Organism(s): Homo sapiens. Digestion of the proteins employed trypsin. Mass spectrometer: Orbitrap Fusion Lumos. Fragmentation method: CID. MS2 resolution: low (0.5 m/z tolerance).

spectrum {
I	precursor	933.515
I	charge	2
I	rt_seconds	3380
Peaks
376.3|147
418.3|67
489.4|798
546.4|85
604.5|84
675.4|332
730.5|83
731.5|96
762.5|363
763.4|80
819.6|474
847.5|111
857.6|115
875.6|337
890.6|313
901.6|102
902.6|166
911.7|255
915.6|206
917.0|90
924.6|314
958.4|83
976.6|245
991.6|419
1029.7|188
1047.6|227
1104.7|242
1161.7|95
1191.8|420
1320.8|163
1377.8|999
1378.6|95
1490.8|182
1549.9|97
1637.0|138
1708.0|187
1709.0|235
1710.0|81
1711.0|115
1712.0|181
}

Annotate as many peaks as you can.
376.3 (y1); 418.3 (b2); 489.4 (y2); 546.4 (b3); 604.5 (y3); 675.4 (b4); 762.5 (y5 or b5); 819.6 (y6); 847.5 (a6); 857.6 (b6-H2O); 875.6 (b6); 890.6 (y7); 924.6 (p-H2O++); 976.6 (b7); 991.6 (y8); 1029.7 (b8-H2O); 1047.6 (b8); 1104.7 (b9 or y9); 1161.7 (b10); 1191.8 (y10); 1320.8 (y11); 1377.8 (b12); 1378.6 (b12 iso1); 1490.8 (b13); 1549.9 (y13)

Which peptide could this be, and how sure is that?
(+229.16)-STQESLTAGGTDLK(+229.16)
Est. probability: 99%
Other contenders: -